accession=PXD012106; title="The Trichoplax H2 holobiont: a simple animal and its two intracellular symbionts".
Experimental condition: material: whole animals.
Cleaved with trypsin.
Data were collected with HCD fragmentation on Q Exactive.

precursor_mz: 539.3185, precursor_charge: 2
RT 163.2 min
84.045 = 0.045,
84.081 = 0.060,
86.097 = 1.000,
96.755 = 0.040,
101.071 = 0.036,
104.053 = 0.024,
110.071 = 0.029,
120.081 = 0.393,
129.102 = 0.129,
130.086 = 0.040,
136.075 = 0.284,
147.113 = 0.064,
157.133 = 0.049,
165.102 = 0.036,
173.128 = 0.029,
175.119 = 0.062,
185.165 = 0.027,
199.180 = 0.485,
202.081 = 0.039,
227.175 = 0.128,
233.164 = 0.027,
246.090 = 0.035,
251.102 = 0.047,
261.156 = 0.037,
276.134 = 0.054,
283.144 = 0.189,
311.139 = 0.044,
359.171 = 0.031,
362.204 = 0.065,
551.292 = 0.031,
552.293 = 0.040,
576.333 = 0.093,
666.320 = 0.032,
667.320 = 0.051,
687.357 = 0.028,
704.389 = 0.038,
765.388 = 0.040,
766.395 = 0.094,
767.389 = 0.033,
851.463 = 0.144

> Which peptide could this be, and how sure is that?
LIFQTITNK
Certainty: 0.99

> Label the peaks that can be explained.
- Imm-L/I, 86.097
- a2, 199.180
- Imm-F, 120.081
- y7, 851.463
- y1-H2O, 129.102
- b2, 227.175
- y5, 576.333
- y3, 362.204
- y1, 147.113
- Imm-K-NH3, 84.081
- internal FQ, 276.134
- Imm-Q-NH3, 84.045
- y1-NH3, 130.086
- y6, 704.389
- y2, 261.156
- Imm-Q, 101.071
- y6-NH3, 687.357

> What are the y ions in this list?
y1, y2, y3, y5, y6 and y7.

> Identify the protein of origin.
AAA+ ATPase domain-containing protein (TRIADDRAFT_50249, B3RW83, Trichoplax adhaerens), residues 317 to 325.

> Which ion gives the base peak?
m/z 86.097 is labelled Imm-L/I, which refers to the immonium ion of leucine or isoleucine.